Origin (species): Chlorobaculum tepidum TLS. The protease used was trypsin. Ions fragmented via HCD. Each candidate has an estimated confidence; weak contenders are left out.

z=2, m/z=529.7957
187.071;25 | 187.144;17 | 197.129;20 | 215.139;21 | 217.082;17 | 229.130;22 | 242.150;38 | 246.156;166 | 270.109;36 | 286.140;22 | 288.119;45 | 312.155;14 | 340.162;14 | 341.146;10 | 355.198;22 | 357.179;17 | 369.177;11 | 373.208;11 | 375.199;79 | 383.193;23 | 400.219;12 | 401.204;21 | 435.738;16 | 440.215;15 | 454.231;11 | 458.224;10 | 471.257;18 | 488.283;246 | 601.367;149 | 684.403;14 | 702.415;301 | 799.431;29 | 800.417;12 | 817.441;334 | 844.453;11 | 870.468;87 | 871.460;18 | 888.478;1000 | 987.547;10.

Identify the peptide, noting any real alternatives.
1. AVADTILEAR [high]

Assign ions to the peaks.
888.478 [y8], 817.441 [y7], 702.415 [y6], 488.283 [y4], 246.156 [y2], 601.367 [y5], 870.468 [y8-H2O], 375.199 [y3], 288.119 [int(ADT)], 242.150 [b3], 270.109 [int(ADT-H2O)], 799.431 [y7-H2O], 187.071 [int(AD)], 229.130 [y2-NH3], 286.140 [int(VAD)], 401.204 [int(ADTI)], 215.139 [int(TI)], 197.129 [int(TI-H2O)], 871.460 [y8-NH3], 471.257 [y4-NH3], 357.179 [b4], 217.082 [int(DT)], 187.144 [int(TI-CO)], 435.738 [y8-H2O++], 440.215 [b5-H2O], 400.219 [y7-H2O++], 800.417 [y7-NH3], 987.547 [y9], 458.224 [b5]

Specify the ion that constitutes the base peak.
m/z 888.478 is assigned as y8, that is, the last 8 residues (ADTILEAR), charge 1+.

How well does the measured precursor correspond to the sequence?
m/z (calc) = 529.7957; error = +0.1 ppm.

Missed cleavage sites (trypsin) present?
There are none.

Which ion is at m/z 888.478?
The peak at m/z 888.478 belongs to y8, i.e. the last 8 residues (ADTILEAR), charge 1+.